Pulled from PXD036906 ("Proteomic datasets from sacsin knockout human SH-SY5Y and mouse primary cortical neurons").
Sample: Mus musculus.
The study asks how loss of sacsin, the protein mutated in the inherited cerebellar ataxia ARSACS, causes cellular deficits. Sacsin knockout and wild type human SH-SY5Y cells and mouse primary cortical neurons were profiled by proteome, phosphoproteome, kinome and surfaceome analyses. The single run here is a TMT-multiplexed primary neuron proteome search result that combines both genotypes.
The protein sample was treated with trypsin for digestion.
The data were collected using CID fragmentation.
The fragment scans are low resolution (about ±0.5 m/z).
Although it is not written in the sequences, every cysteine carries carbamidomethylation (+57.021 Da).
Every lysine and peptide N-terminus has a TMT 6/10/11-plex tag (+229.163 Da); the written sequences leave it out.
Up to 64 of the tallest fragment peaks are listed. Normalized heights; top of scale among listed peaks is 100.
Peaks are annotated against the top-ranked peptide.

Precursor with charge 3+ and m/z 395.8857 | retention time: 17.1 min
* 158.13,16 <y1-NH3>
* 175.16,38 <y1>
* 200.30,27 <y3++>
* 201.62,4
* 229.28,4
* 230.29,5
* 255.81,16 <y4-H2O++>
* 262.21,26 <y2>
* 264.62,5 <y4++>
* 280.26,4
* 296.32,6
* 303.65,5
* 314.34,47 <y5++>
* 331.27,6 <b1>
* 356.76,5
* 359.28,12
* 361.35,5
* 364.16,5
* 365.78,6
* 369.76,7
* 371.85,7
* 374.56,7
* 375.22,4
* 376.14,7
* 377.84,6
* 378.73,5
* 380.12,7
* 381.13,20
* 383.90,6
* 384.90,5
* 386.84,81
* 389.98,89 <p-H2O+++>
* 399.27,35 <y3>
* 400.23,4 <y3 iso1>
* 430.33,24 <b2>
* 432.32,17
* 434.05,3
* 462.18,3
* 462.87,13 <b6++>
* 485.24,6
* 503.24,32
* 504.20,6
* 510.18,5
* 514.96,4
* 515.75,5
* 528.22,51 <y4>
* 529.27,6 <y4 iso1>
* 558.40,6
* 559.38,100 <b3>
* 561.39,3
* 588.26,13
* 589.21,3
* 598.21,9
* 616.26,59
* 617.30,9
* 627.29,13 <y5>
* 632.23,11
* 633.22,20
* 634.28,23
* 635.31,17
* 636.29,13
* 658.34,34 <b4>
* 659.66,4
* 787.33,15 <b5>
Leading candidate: TVEVEHSR - confident, 99%
Elemental formula: C47[13C]4H85N14[15N]O17; Theoretical neutral mass: 1184.6352 Da; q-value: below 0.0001; Precursor neutral mass: 1184.635 Da; Residues the ladder does not order: none